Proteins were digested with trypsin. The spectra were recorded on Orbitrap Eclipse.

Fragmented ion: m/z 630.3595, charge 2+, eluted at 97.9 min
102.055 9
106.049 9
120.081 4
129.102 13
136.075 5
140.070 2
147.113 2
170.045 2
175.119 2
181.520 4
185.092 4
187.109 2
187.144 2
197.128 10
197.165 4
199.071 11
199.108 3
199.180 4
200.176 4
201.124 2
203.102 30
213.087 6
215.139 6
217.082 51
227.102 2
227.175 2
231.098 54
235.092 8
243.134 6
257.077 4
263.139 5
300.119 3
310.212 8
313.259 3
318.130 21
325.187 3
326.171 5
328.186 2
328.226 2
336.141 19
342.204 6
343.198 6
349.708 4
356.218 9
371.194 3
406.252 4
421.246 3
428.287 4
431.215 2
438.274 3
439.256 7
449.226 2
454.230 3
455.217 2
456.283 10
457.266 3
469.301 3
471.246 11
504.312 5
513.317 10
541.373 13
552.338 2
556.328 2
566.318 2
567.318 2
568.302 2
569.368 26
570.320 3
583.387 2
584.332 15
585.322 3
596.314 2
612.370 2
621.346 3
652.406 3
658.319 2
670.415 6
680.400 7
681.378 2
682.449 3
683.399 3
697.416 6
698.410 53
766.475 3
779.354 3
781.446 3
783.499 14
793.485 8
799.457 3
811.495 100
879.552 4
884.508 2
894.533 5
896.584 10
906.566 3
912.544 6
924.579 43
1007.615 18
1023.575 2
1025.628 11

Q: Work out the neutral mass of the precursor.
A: M = (m/z − 1.00728) × 2 = 1258.704 Da.

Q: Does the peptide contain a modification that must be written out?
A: Modifications to report: none.

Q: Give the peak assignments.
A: y1 +S at 106.049, y2 +E at 235.092, y3 +T at 336.141, y4 +I at 449.226, b3 +KVD at 343.198, b4 +L at 456.283, b5 +I at 569.368, b6 +E at 698.410, b6²⁺ at 349.708, b7 +L at 811.495, b7²⁺ at 406.252, b8 +I at 924.579, b9 +T at 1025.628, b9²⁺ at 513.317, y2-H2O at 217.082, y3-H2O at 318.130, y4-H2O at 431.215, b3-H2O at 325.187, b3-NH3 at 326.171, b4-H2O at 438.274, b4-NH3 at 439.256, b5-NH3 at 552.338, b6-H2O at 680.400, b6-NH3 at 681.378, b7-H2O at 793.485, b8-H2O at 906.566, b9-H2O at 1007.615, b9-H2O²⁺ at 504.312, a2 at 200.176, a4 at 428.287, a5 at 541.373, a6 at 670.415, a7 at 783.499, a8 at 896.584, int IT-CO at 187.144, int IT-H2O at 197.128, int LI-CO at 199.180, int TE-CO at 203.102, int TE-H2O at 213.087, int IT at 215.139, int LI at 227.175, int TE at 231.098, int IE at 243.134, int LIT-H2O at 310.212, int VDL at 328.186, int LIT at 328.226, int DLI at 342.204, int LIE at 356.218, int ELIT at 457.266, int LIEL at 469.301, int DLIE at 471.246, immonium E at 102.055

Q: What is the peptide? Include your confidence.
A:
1) KVDLIELITES 99%

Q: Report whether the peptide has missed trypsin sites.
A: Missed sites: 1, after K1.

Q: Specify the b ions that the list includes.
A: b3, b4, b5, b6, b7, b8 and b9.

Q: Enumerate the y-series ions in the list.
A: y1, y2, y3 and y4.